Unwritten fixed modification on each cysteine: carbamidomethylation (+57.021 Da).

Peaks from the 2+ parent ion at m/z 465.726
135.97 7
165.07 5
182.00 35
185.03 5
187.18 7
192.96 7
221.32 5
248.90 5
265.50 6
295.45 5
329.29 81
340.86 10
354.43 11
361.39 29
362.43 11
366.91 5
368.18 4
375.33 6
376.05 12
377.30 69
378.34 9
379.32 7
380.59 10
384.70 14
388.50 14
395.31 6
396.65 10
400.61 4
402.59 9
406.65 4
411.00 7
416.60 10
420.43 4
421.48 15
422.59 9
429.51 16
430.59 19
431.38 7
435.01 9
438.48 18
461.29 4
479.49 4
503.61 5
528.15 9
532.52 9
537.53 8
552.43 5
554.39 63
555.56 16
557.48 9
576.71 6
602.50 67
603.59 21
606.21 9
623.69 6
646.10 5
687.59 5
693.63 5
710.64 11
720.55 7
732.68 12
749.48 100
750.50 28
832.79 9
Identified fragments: 182.00 [y1]; 376.05 [y3]; 602.50 [y5]; 749.48 [y6]; 329.29 [b2]; 554.39 [b5-98]; 555.56 [b5-98 M+1]; 603.59 [y5 M+1]; 750.50 [y6 M+1]
Candidates: {"T[Phospho]FILPPY": 0.60, "TFILPPY[Phospho]": 0.15}
Precursor neutral mass: 929.437 Da

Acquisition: Derived from Oryza sativa. Experimental condition: strain: Zhonghua 11 (japonica); material: seedlings; extract: anti-FLAG immunoprecipitation, in-gel trypsin digest. The instrument used was LTQ Orbitrap Velos. Expect fragment mass errors of up to 0.5 m/z.